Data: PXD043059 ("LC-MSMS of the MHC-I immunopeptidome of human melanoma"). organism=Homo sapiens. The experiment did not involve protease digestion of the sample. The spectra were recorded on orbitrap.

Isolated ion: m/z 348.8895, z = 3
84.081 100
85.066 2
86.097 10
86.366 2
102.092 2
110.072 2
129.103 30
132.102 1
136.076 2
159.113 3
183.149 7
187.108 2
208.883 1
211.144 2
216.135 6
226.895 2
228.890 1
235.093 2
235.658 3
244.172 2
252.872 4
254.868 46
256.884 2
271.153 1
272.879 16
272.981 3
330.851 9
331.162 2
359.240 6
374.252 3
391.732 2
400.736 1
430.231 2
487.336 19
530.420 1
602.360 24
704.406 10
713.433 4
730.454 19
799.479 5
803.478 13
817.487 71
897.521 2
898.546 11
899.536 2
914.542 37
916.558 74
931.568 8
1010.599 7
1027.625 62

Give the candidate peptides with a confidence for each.
KVSKDKRAL (99%)

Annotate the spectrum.
m/z 84.081: K-17 immonium
m/z 86.097: L/I immonium
m/z 132.102: y1
m/z 211.144: b2-17
m/z 235.658: y4-17^2+
m/z 244.172: y4^2+
m/z 271.153: b5-17^2+
m/z 331.162: internal SKD
m/z 359.240: y3
m/z 400.736: y7-17^2+
m/z 430.231: internal VSKD
m/z 487.336: y4
m/z 602.360: y5
m/z 713.433: y6-17
m/z 730.454: y6
m/z 799.479: y7-18
m/z 817.487: y7
m/z 898.546: y8-18
m/z 899.536: y8-17
m/z 916.558: y8

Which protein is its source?
Large ribosomal subunit protein eL36 (RPL36, Q9Y3U8), residues 62 to 70.